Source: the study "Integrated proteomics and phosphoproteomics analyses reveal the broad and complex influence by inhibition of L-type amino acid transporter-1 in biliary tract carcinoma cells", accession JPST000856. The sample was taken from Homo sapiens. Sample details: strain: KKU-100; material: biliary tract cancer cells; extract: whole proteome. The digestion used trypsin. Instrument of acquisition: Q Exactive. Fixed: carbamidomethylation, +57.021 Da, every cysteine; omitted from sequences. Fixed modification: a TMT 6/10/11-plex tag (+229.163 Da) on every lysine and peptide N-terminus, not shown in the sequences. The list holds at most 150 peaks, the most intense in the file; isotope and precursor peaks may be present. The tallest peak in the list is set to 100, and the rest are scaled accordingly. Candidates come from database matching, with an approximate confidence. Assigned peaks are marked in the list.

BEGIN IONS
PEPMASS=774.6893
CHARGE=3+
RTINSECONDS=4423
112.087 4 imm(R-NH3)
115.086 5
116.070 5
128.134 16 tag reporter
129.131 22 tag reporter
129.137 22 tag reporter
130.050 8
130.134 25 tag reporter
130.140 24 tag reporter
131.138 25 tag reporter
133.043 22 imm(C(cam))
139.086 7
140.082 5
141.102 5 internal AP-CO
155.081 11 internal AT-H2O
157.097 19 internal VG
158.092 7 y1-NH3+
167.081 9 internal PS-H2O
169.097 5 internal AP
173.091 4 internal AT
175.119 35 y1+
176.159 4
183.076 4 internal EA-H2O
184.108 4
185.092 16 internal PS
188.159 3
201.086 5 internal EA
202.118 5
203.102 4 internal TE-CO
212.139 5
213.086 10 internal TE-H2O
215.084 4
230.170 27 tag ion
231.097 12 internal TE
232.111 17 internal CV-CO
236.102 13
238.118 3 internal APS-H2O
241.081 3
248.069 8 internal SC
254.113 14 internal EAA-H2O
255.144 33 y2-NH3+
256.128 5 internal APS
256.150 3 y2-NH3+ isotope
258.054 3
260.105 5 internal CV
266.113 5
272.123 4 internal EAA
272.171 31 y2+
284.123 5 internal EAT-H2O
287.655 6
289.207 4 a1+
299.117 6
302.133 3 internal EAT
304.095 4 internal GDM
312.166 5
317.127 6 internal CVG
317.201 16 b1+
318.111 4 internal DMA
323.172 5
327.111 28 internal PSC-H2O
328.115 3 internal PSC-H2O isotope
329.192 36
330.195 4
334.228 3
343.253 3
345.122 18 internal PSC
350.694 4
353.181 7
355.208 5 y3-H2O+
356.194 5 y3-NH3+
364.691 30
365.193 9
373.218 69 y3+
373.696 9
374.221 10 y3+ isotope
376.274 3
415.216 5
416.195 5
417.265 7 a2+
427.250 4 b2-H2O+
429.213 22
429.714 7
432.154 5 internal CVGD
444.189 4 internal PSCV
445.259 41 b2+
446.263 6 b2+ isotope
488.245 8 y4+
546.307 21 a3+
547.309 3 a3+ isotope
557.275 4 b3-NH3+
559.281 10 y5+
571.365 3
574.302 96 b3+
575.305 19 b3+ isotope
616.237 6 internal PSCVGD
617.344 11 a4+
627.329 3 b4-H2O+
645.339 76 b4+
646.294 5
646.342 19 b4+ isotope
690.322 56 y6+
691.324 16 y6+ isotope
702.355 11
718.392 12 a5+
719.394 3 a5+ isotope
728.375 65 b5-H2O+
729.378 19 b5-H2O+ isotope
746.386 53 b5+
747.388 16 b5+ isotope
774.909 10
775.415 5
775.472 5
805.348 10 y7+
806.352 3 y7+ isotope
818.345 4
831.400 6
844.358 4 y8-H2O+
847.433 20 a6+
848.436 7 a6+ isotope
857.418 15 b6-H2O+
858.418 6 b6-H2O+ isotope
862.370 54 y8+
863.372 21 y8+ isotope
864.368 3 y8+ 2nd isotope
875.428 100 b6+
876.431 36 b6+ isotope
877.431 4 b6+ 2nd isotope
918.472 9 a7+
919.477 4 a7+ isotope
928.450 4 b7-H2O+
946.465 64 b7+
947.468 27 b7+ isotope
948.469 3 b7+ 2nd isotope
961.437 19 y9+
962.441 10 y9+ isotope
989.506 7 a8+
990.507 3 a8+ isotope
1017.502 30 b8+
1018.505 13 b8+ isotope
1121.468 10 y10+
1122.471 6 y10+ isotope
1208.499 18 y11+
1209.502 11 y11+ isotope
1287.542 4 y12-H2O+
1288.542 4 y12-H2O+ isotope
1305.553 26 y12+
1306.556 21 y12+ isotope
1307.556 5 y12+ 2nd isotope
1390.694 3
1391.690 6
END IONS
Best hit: SQEATEAAPSCVGDMADTPR
Estimated confidence: 99%
Molecular formula: C90[13C]4H153N26[15N]O37S2; Error: -0.3 ppm; Explained intensity: 86%; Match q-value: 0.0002; Source protein: Septin-9 (SEPTIN9, Q9UHD8); Residues: 238-257; Protein's organism: Homo sapiens; Residues the ladder does not order: none